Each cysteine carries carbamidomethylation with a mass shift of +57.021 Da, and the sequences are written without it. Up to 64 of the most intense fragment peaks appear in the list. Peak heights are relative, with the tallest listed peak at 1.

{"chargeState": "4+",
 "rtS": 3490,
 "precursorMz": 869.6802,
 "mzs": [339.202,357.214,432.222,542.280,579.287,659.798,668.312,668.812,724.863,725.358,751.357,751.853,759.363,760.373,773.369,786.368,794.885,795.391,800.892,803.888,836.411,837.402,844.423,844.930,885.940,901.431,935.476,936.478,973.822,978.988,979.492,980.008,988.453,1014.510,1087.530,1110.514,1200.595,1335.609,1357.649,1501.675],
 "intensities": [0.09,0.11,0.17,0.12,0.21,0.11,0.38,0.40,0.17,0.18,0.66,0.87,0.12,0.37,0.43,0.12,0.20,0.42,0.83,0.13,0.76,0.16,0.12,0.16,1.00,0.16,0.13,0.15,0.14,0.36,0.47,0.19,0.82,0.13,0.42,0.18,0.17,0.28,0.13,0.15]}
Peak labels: {"y4": 432.22, "y5": 579.29, "y7": 773.37, "y8": 901.43, "y9": 988.45, "y10": 1087.53, "y11": 1200.60, "y14": 1501.68, "y14++": 751.36, "y15++": 800.89, "y16++": 836.41, "y17++": 885.94, "y18++": 935.48, "y19++": 978.99, "y20++": 1014.51, "y28+++": 973.82, "b10": 1110.51, "b12": 1335.61, "b12++": 668.31, "b13++": 724.86, "b14++": 760.37, "b15++": 803.89, "b12-NH3++": 659.80, "b14-NH3++": 751.85, "b15-H2O++": 794.89, "b15-NH3++": 795.39, "b16-H2O++": 844.42, "b19-NH3++": 979.49, "PQL internal": 339.20, "ASVV internal": 357.21, "b12++ 13C": 668.81, "b16-H2O++ 13C": 844.93}
Suggested sequence: ALENEISSHEPQLASVVAVGEDLVSQGHFGAER, confident, 99%
Mods: none | Molecular formula: C149H235N43O53 | Matched intensity: 90% | Observed mass: 3474.692 Da

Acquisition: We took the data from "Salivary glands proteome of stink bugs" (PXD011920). Comparative proteomics of salivary glands from two phytophagous stink bugs, the invasive brown marmorated stink bug and the native southern green stink bug, to characterise salivary proteins potentially involved in plant-insect interactions. Salivary glands were dissected from mature females of each species and analysed by LC-MS/MS. Recorded for this sample: material: salivary glands (mature females); extract: soluble protein, trypsin digest. Digestion: trypsin. Measurements were performed with Q Exactive Plus as the instrument.